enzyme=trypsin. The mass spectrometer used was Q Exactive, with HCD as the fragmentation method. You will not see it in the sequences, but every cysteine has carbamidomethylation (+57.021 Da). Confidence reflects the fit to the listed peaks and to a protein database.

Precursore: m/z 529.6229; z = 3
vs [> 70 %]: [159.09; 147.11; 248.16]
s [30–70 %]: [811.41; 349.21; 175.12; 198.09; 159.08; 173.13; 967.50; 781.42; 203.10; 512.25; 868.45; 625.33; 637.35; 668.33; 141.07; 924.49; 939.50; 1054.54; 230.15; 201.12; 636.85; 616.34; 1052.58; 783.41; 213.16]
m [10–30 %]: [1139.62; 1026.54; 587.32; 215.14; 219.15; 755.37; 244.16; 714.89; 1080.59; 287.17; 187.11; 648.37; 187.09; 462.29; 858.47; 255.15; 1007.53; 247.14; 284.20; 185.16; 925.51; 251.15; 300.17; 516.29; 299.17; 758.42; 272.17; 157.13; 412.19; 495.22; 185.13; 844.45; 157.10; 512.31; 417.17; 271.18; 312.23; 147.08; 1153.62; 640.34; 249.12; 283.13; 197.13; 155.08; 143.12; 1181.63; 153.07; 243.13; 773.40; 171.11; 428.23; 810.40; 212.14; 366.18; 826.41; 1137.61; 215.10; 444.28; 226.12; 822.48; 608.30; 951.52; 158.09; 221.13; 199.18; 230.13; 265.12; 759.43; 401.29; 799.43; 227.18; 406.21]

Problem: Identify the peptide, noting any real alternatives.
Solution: ASGVPREEIWLTTK
Reliability: high

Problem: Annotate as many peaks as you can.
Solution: 141.07 b2-H2O; 147.11 y1; 159.08 b2; 159.09 immonium W; 198.09 b3-H2O; 230.15 y2-H2O; 248.16 y2; 349.21 y3; 444.28 y4-H2O; 462.29 y4; 512.25 internal-PREE; 625.33 internal-PREEI; 636.85 y10 2+; 637.35 y10 2+ iso1; 648.37 y5; 714.89 y12 2+; 758.42 y13 2+; 811.41 internal-PREEIW; 826.41 b8; 939.50 b9

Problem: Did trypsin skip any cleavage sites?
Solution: 1; cleavage was missed after R6.

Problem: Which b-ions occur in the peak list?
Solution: b2, b8 and b9.